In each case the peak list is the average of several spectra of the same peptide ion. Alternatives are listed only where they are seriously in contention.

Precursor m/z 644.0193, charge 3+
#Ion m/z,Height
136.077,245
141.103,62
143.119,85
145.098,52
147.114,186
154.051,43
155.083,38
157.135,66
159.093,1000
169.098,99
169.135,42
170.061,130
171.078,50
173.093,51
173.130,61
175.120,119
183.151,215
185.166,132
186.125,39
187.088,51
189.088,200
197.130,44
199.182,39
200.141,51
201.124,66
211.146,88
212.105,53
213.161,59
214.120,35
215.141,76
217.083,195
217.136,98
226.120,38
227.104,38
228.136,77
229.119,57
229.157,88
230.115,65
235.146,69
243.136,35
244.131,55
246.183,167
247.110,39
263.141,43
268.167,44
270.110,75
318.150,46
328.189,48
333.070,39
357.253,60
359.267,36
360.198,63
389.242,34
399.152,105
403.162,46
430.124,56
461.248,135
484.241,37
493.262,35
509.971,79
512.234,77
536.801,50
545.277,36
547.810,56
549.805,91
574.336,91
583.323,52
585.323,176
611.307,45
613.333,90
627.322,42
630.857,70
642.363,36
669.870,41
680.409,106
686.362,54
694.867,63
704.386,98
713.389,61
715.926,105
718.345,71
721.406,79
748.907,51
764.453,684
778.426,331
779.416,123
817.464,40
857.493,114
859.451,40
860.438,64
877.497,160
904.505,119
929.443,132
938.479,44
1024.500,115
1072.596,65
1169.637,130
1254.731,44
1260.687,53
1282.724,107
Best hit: SEWPAVFDRLGELAIVK
Assignment confidence: very strong
Mods: none
Intensity explained: 33%
Cleavages seen: 7 of 16
Protein match: N5-carboxyaminoimidazole ribonucleotide synthase (purK, P09029)
Fragment annotation: 147.114 -> y1 | 159.093 -> immonium W | 189.088 -> a2 | 217.083 -> b2 | 229.157 -> y2-17 | 246.183 -> y2 | 268.167 -> internal-PAV | 359.267 -> y3 | 403.162 -> b3 | 509.971 -> y14(3+) | 680.409 -> y12(2+) | 686.362 -> internal-PAVFDR | 715.926 -> y13(2+) | 764.453 -> y14(2+) | 857.493 -> y15(2+)

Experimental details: The biological material was derived from Escherichia coli. The technique used to fragment the peptides was HCD.